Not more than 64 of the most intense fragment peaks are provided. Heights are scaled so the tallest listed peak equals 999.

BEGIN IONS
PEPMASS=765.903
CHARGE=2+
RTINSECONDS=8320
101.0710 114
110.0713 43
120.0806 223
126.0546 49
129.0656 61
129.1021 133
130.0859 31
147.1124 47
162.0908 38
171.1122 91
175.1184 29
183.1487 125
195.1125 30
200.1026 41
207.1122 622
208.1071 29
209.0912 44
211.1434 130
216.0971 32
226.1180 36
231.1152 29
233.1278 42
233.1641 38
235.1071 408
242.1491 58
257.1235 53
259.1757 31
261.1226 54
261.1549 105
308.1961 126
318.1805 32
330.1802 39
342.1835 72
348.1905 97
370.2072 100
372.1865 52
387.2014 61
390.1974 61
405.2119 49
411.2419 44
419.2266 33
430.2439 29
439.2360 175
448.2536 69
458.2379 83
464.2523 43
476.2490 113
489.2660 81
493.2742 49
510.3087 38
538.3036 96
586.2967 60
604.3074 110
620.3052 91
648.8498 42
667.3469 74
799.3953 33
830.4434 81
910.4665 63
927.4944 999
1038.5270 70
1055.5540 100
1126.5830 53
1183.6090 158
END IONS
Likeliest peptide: SFLGAQPPIMVENK 0.99
Modified residues: none
Measured neutral mass: 1529.791 Da
Peak annotations: 147.1124 [y1+], 261.1549 [y2+], 390.1974 [y3+], 489.2660 [y4+], 620.3052 [y5+], 830.4434 [y7+], 927.4944 [y8+], 464.2523 [y8++], 1055.5540 [y9+], 1126.5830 [y10+], 1183.6090 [y11+], 648.8498 [y12++], 235.1071 [b2+], 348.1905 [b3+], 405.2119 [b4+], 476.2490 [b5+], 604.3074 [b6+], 129.1021 [y1-H2O+], 130.0859 [y1-NH3+], 372.1865 [y3-H2O+], 910.4665 [y8-NH3+], 1038.5270 [y9-NH3+], 330.1802 [b3-H2O+], 387.2014 [b4-H2O+], 458.2379 [b5-H2O+], 586.2967 [b6-H2O+], 207.1122 [a2+], 448.2536 [a5+], 129.0656 [int GA], 171.1122 [int LG], 183.1487 [int PI-CO], 195.1125 [int PP], 200.1026 [int AQ], 211.1434 [int PI], 226.1180 [int QP], 231.1152 [int MV], 242.1491 [int LGA], 257.1235 [int GAQ], 308.1961 [int PPI], 318.1805 [int FLG], 342.1835 [int PIM], 370.2072 [int LGAQ], 439.2360 [int PPIM], 538.3036 [int PPIMV], 667.3469 [int PPIMVE], 101.0710 [immonium Q], 120.0806 [immonium F]

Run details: The sample was prepared from Brugia malayi. Experimental condition: material: whole worms; time: adult male; treatment: PNGase F deglycosylation in 18O water; extract: total tryptic peptides (no enrichment). Digestion was done with trypsin. Measured on Q Exactive.